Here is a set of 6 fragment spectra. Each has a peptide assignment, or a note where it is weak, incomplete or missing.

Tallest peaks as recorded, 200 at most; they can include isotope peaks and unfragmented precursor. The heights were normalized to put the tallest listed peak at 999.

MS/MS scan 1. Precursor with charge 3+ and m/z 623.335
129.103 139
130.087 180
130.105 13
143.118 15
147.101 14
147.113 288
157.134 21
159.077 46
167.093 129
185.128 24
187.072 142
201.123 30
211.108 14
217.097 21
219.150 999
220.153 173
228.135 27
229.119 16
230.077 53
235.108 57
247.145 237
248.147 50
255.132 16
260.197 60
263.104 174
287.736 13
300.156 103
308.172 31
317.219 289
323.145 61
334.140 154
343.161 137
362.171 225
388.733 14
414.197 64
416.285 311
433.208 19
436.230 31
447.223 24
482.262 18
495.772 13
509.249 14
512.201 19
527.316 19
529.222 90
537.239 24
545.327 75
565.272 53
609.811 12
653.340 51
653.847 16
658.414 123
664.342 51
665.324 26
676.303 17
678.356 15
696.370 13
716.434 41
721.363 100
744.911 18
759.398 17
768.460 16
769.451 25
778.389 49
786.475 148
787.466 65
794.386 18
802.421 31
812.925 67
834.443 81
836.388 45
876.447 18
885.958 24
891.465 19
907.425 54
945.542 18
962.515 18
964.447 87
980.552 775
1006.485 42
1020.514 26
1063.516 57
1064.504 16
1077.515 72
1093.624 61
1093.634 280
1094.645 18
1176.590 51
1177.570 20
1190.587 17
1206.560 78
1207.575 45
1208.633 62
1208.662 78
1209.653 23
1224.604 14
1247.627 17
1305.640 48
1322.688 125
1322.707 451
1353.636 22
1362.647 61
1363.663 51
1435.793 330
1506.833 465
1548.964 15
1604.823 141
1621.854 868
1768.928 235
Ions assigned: a2 at 219.150 | y14 at 1621.854 | y8 at 980.552 | y13 at 1506.833 | y11 at 1322.707 | y12 at 1435.793 | y4 at 416.285 | y3 at 317.219 | y1 at 147.113 | y9 at 1093.634 | b2 at 247.145 | y15 at 1768.928 | b3 at 362.171 | y1-NH3 at 130.087 | int(FD) at 263.104 | a2 13C at 220.153 | int(FDA) at 334.140 | y7 at 786.475 | int(DA) at 187.072 | y14-NH3 at 1604.823 | y1-H2O at 129.103 | int(LND) at 343.161 | y6 at 658.414 | int(DAL) at 300.156 | y10 at 1208.662 | y5 at 545.327 | int(DALN) at 414.197 | int(H[+57.0215]Q) at 323.145 | y2 at 260.197 | int(FD-CO) at 235.108 | int(H[+57.0215]QLE) at 565.272 | int(ND) at 230.077 | b11-H2O++ at 653.340 | b2 13C at 248.147 | int(DA-CO) at 159.077 | int(IH[+57.0215]Q) at 436.230 | y14-H2O++ at 802.421 | int(IH[+57.0215]) at 308.172 | int(DI-CO) at 201.123 | int(LN) at 228.135 | y7-NH3 at 769.451 | int(NDIH[+57.0215]) at 537.239 | int(FDAL) at 447.223 | int(AL) at 185.128 | int(AL-CO) at 157.134 | b4 at 433.208 | y5-H2O at 527.316 | y9 13C at 1094.645 | y13-H2O++ at 744.911 | y15-NH3++ at 876.447 | y8-NH3++ at 482.262 | y7-H2O at 768.460 | b11-H2O++ 13C at 653.847 | b9-H2O at 1064.504 | int(DI) at 229.119 | y1-H2O 13C at 130.105
Candidate: VFDALNDIH[+57.0215]QLEVGIK
Match confidence: 90%
Elemental formula: C84H134N22O26
Theoretical neutral mass: 1866.9840 Da
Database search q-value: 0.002
Residues the ladder does not order: none

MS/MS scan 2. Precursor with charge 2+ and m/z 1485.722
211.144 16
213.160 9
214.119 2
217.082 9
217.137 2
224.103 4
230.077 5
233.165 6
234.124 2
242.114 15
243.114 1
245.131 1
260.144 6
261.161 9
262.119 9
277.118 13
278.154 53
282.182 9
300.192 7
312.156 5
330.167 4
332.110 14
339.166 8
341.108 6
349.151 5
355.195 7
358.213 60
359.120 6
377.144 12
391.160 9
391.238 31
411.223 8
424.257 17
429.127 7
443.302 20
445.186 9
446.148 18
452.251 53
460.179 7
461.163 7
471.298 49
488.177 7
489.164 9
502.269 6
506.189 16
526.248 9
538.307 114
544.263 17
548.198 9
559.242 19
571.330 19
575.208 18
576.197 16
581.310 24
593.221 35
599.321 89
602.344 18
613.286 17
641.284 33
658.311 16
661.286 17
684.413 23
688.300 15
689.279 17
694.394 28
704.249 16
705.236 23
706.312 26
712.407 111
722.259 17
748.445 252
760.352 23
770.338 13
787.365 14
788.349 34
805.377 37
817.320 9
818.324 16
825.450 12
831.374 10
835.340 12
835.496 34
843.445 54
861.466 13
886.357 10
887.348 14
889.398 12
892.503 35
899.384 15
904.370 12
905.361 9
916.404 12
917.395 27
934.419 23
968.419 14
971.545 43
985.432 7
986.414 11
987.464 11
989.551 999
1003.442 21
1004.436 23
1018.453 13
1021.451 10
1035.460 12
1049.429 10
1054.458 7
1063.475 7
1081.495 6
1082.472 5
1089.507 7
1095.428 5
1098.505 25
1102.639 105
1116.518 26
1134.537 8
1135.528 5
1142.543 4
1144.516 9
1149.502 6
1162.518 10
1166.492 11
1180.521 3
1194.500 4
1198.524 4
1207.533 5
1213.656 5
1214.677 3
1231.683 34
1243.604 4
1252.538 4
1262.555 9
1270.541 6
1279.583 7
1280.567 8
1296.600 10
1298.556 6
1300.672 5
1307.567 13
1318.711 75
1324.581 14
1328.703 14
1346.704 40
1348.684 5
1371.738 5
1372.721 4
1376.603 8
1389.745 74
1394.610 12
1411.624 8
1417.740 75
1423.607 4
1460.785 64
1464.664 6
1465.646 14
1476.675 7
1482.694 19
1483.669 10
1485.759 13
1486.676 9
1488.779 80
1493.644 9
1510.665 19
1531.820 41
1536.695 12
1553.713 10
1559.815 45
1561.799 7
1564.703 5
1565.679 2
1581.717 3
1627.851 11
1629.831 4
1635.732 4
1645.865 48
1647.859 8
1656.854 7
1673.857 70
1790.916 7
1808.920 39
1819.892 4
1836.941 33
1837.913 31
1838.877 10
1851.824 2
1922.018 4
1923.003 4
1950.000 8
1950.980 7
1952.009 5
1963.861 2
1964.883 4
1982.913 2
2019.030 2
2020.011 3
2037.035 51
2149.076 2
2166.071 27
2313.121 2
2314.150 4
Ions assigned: y9 at 989.551 | y6 at 748.445 | y4 at 538.307 | y10 at 1102.639 | int(PGSPIF) at 599.321 | y14 at 1488.779 | y13 at 1417.740 | y16 at 1673.857 | int(PIF) at 358.213 | y2 at 278.154 | int(PGSPI) at 452.251 | y19 at 2037.035 | int(PIFI) at 471.298 | y15 at 1559.815 | y9-H2O at 971.545 | y12 at 1346.704 | b7 at 805.377 | y8 at 892.503 | b7-NH3 at 788.349 | y11 at 1231.683 | y17 at 1836.941 | b6-NH3 at 641.284 | y3 at 391.238 | b8-NH3 at 917.395 | y20 at 2166.071 | b10-H2O at 1116.518 | b8 at 934.419 | b9-NH3 at 1004.436 | b9-H2O at 1003.442 | b13 at 1482.694 | b5 at 544.263 | int(EDNF) at 506.189 | int(IP) at 211.144 | b6 at 658.311 | int(PGS) at 242.114 | b7-H2O at 787.365 | b13-NH3 at 1465.646 | y12-H2O at 1328.703 | int(SED) at 332.110 | int(FE) at 277.118 | int(DNF) at 377.144 | b12-NH3 at 1394.610 | b14-NH3 at 1536.695 | b8-H2O at 916.404 | b14 at 1553.713 | b9 at 1021.451 | b5-H2O at 526.248 | b2 at 213.160 | int(NF) at 262.119 | b3-H2O at 282.182 | int(NFE) at 391.160 | int(SE) at 217.082 | int(IF) at 261.161 | b10 at 1134.537 | b12 at 1411.624 | int(PGSP) at 339.166 | y18 at 1950.000 | b11-NH3 at 1280.567 | b4-H2O at 411.223 | b3 at 300.192 | y16-NH3 at 1656.854 | b11-H2O at 1279.583 | int(IF-CO) at 233.165 | b13-H2O at 1464.664 | int(EDN) at 359.120 | y2-H2O at 260.144 | int(EDN-H2O) at 341.108 | int(LSE-H2O) at 312.156 | int(DN) at 230.077 | y11-H2O at 1213.656 | int(YNA) at 349.151 | int(LSE) at 330.167 | int(PGS-H2O) at 224.103 | b18-NH3 at 1964.883 | y17-NH3 at 1819.892 | y19-NH3 at 2020.011 | int(NF-CO) at 234.124 | int(IM-CO) at 217.137 | b17-NH3 at 1851.824 | y20-NH3 at 2149.076 | y21 at 2313.121 | y19-H2O at 2019.030 | int(AAA) at 214.119 | int(IM) at 245.131
Candidate: VLSEDNFESLYNAAAS[+27.9949]EIPGSPIFIMK
Match confidence: 85%
Elemental formula: C134H204N30O44S
Theoretical neutral mass: 2969.4368 Da
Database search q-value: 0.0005
Residues the ladder does not order: V1-L2, E4-D5, G20-S21, P22-I23, M26-K27

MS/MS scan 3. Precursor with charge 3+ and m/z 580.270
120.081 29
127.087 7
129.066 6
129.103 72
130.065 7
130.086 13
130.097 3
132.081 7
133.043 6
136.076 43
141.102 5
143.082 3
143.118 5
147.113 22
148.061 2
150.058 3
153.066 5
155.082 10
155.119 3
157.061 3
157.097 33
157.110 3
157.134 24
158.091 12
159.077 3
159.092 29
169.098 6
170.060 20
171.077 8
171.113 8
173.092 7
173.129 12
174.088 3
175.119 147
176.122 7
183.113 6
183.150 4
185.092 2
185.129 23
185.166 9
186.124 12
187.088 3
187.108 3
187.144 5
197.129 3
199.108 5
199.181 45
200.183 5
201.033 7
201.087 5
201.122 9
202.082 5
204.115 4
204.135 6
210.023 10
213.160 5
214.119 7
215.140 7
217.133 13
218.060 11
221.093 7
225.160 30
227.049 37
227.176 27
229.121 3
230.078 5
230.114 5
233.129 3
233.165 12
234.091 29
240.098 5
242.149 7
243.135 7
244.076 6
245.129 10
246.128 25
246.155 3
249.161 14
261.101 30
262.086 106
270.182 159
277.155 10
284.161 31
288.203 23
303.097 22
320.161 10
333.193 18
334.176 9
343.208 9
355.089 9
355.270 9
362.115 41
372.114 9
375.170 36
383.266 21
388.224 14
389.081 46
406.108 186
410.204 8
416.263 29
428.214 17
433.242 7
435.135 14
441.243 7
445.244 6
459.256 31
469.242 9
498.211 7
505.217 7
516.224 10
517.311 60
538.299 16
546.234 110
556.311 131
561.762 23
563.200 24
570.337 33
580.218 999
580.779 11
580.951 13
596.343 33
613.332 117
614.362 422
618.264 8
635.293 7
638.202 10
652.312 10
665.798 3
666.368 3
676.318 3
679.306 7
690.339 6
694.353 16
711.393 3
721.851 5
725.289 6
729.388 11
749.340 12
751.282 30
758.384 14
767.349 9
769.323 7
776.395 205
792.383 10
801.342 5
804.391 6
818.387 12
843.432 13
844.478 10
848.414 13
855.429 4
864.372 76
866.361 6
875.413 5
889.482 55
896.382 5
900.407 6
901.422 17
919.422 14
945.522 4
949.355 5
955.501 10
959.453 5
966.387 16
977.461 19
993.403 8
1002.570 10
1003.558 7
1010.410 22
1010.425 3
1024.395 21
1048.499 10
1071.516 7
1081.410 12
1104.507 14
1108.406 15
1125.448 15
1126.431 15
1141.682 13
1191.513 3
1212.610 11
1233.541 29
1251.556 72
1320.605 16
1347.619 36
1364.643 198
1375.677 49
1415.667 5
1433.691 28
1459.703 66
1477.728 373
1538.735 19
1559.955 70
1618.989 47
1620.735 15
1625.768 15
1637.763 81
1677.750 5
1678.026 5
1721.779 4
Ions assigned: y5 at 614.362 | y12 at 1477.728 | y11 at 1364.643 | y1 at 175.119 | b2 at 262.086 | y13 at 1637.763 | y10 at 1251.556 | y12-H2O at 1459.703 | y4 at 517.311 | int(LL-CO) at 199.181 | b3 at 375.170 | y11-NH3 at 1347.619 | a2 at 234.091 | y10-H2O at 1233.541 | y3 at 416.263 | int(LL) at 227.176 | y9++ at 561.762 | y2 at 288.203 | y13-NH3 at 1620.735 | b9 at 1125.448 | y9-H2O at 1104.507 | y7 at 843.432 | y1-NH3 at 158.091 | y6 at 729.388 | int(PT-CO) at 171.113 | b8-NH3 at 993.403 | y1 13C at 176.122 | int(LE) at 243.135 | int(QL) at 242.149 | int(LE-CO) at 215.140 | Imm-C(cam) at 133.043 | b2-H2O at 244.076 | int(PT) at 199.108 | int(TQ) at 230.114 | int(LL-CO) 13C at 200.183 | int(ND) at 230.078 | b7 at 896.382 | int(ND-CO) at 202.082 | y1-H2O at 157.110 | b8 at 1010.425
Candidate: TC[+57.0215]LLEQENDPTQLR + a sodium ion in place of a proton (+21.982 Da) (site open)
Match confidence: 90%

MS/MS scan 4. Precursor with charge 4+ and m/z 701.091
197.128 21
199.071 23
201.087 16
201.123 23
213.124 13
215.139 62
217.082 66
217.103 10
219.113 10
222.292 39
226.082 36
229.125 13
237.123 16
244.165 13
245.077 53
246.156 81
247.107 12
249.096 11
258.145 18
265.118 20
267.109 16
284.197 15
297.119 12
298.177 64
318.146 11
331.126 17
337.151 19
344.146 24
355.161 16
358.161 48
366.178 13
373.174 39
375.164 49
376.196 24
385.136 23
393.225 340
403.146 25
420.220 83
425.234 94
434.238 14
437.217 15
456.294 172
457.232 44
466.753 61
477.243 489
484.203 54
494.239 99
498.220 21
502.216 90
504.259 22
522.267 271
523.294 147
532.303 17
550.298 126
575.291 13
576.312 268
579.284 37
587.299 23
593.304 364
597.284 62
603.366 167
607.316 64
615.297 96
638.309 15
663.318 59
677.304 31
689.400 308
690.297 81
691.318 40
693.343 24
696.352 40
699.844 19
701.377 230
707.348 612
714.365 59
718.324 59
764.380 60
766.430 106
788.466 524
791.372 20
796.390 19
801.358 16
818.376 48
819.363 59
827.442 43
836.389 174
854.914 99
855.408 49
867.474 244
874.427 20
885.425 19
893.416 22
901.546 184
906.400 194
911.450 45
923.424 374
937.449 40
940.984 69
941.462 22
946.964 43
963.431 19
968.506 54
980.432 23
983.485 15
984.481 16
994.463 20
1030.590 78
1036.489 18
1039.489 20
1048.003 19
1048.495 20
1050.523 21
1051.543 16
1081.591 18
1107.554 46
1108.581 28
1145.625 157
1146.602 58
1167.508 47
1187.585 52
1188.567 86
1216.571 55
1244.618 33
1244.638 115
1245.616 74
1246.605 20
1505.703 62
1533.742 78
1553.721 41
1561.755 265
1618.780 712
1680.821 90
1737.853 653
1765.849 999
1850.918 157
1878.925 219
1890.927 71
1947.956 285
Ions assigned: b16 at 1765.849 | b15 at 1618.780 | a16 at 1737.853 | y6 at 707.348 | y8 at 923.424 | y5 at 593.304 | y3 at 393.225 | b18-H2O at 1947.956 | y4 at 522.267 | b14 at 1561.755 | b17 at 1878.925 | y8-NH3 at 906.400 | y7 at 836.389 | b5 at 550.298 | y2 at 246.156 | int(SE) at 217.082 | b6 at 607.316 | y7-NH3 at 819.363 | int(PGYG) at 375.164 | y7-H2O at 818.376 | b9 at 937.449 | b11 at 1244.618 | y3-NH3 at 376.196 | int(SE-H2O) at 199.071 | int(LS) at 201.123 | y4-H2O at 504.259 | b16-H2O++ at 874.427 | b19-NH3++ at 1039.489 | b19++ 13C at 1048.495 | b19++ at 1048.003 | int(SEN) at 331.126 | int(EH) at 267.109 | int(AE) at 201.087 | b18++ at 983.485 | int(AVEH) at 437.217 | b3 at 284.197 | y5-H2O at 575.291 | int(VEH) at 366.178 | int(EH-H2O) at 249.096 | int(PGY) at 318.146 | int(FA) at 219.113
Candidate: IAVEHGAQMIH[+57.0215]PGYGFLSENAEFAR
Match confidence: 50%
Competing matches: IAVEHGAQM[+57.0215]IHPGYGFLSENAEFAR [20%]

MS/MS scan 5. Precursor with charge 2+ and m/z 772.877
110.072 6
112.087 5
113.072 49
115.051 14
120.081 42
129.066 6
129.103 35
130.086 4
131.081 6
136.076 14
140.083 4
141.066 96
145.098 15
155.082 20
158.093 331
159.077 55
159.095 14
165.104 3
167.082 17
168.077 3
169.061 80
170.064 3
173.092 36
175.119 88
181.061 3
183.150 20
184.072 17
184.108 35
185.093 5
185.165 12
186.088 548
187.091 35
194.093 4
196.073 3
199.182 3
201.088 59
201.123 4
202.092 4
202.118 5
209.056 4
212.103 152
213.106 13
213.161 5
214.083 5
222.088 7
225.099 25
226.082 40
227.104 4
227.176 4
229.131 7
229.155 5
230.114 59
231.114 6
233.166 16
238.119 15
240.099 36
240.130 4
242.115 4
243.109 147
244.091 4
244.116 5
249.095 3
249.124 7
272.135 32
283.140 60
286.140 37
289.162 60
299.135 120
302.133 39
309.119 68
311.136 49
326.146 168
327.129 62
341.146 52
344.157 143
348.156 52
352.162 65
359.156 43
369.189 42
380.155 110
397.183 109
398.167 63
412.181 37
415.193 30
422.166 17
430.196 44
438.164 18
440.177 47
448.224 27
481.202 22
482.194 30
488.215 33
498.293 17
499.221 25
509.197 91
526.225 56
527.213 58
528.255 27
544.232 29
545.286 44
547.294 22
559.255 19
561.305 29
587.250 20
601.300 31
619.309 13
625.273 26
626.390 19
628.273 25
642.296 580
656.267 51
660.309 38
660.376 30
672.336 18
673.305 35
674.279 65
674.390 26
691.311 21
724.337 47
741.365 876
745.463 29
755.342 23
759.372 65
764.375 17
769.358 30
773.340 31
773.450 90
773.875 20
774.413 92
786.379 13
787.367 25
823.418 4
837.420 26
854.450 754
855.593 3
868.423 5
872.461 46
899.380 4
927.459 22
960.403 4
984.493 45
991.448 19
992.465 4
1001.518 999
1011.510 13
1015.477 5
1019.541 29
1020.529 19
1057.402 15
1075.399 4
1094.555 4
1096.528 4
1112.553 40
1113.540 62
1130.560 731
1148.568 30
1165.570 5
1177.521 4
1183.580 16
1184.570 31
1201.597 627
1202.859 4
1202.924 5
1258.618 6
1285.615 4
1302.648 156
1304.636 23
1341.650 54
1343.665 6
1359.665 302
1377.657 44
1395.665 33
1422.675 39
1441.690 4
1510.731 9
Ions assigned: y8 at 1001.518 | y6 at 741.365 | y7 at 854.450 | y9 at 1130.560 | y10 at 1201.597 | y5 at 642.296 | b2 at 186.088 | a2 at 158.093 | y12 at 1359.665 | b4-H2O at 326.146 | y11 at 1302.648 | int(AGT-H2O) at 212.103 | b3 at 243.109 | b4 at 344.157 | b5-H2O at 397.183 | int(GT-H2O) at 141.066 | y1 at 175.119 | b2-NH3 at 169.061 | b7-NH3 at 674.279 | b5-NH3 at 398.167 | y9-NH3 at 1113.540 | b4-NH3 at 327.129 | y2 at 289.162 | int(AGT) at 230.114 | int(AE) at 201.088 | b6-NH3 at 527.213 | b6-H2O at 526.225 | int(GT) at 159.077 | y12-H2O at 1341.650 | int(AEF) at 348.156 | y6-NH3 at 724.337 | y8-NH3 at 984.493 | int(GTAE) at 359.156 | Imm-F at 120.081 | b3-NH3 at 226.082 | y9-H2O at 1112.553 | int(TAE) at 302.133 | int(TA) at 173.092 | b2 13C at 187.091 | y2-NH3 at 272.135 | y10++ at 601.300 | y10-NH3 at 1184.570 | b5 at 415.193 | b6 at 544.232 | y4-NH3 at 528.255 | y7-NH3 at 837.420 | y5-NH3 at 625.273 | b8-NH3 at 787.367 | b3-H2O at 225.099 | b7 at 691.311 | int(TA-H2O) at 155.082 | y10-H2O at 1183.580 | int(TA-CO) at 145.098 | a2 13C at 159.095 | b8-H2O at 786.379 | int(AGT-H2O) 13C at 213.106 | int(LV-CO) at 185.165 | int(AGT) 13C at 231.114 | int(AG) at 129.066 | int(GT-CO) at 131.081 | Imm-R-NH3 at 112.087 | b3 13C at 244.116 | int(LV) at 213.161 | y11-NH3 at 1285.615 | int(AE) 13C at 202.092 | b2-NH3 13C at 170.064 | b2-H2O at 168.077
Candidate: NAGTAEFLVD[-18.0106]QQNR
Match confidence: 90%
Elemental formula: C65H101N21O23
Theoretical neutral mass: 1543.7379 Da
Residues the ladder does not order: N1-A2, D10-Q12

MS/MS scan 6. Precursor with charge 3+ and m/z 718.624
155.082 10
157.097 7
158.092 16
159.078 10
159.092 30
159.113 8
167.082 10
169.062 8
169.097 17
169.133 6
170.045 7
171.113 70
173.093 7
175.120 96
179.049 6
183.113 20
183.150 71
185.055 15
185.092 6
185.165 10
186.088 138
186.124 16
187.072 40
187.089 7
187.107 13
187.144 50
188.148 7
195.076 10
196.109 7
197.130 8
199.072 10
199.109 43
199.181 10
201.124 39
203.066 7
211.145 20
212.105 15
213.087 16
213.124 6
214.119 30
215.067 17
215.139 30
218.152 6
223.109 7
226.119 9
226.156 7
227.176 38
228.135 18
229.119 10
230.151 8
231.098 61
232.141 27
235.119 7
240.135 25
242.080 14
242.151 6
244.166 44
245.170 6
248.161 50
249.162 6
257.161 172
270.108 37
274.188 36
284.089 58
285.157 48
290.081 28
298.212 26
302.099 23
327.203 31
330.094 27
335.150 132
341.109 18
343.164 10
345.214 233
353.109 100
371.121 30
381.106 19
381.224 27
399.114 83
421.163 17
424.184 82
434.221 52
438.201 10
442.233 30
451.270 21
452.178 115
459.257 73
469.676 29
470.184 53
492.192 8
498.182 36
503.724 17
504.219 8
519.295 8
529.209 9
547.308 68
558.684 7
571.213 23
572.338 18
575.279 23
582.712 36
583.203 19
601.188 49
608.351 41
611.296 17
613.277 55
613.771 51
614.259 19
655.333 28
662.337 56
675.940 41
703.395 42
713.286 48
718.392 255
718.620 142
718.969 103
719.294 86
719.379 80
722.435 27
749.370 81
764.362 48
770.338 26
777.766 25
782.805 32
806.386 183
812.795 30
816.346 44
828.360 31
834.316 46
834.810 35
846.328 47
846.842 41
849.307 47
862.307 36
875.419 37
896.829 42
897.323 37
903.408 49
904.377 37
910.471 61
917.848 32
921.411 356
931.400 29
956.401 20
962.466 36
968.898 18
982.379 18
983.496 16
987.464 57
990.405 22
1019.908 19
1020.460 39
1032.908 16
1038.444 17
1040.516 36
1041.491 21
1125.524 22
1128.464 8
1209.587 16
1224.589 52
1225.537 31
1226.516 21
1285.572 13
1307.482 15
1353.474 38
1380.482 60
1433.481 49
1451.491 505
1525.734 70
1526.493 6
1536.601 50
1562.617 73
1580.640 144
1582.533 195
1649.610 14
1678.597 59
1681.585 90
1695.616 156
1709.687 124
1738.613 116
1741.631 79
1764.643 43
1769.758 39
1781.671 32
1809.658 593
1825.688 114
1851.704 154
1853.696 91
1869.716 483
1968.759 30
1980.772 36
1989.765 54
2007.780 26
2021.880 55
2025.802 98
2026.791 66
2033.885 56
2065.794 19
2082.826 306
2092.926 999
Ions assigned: b17 at 1809.658 | b14 at 1451.491 | y16 at 1869.716 | y19 at 2082.826 | y3 at 345.214 | b15 at 1582.533 | a4 at 257.161 | b16 at 1695.616 | y16-H2O at 1851.704 | b3 at 186.088 | y15 at 1709.687 | y18 at 2025.802 | y4 at 459.257 | y18 13C at 2026.791 | b19-H2O at 1989.765 | y2 at 248.161 | b14-H2O at 1433.481 | b4 at 285.157 | y18+++ at 675.940 | y9 at 962.466 | a17 at 1781.671 | y3-H2O at 327.203 | int(GGV) at 214.119 | y4-NH3 at 442.233 | y10 at 1125.524 | y19-NH3 at 2065.794 | y5 at 572.338 | y19-H2O++ at 1032.908 | a3 at 158.092 | y2-H2O at 230.151 | b3 13C at 187.089 | y2 13C at 249.162
Candidate: AGGVC[+57.0215]EGTVC[+57.0215]YSGDMLNPTK and a calcium ion in place of two protons (+37.947 Da), position not fixed by the fragments
Match confidence: 90%

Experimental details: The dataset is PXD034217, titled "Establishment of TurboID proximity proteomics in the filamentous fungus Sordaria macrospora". The sample was obtained from Sordaria macrospora. The study establishes TurboID-based proximity labeling (BioID) in the filamentous fungus Sordaria macrospora, using the STRIPAK complex interactor SCI1 as bait. Four biological replicates of a deletion strain complemented with SCI1-TurboID and four of a control strain expressing free TurboID were biotin-boosted, and biotinylated proteins were affinity-enriched and quantified label-free. Digestion: trypsin. Data acquired on Q Exactive HF. The peak lists were processed by MaxQuant, which moves fragments of known charge to their 1+ m/z.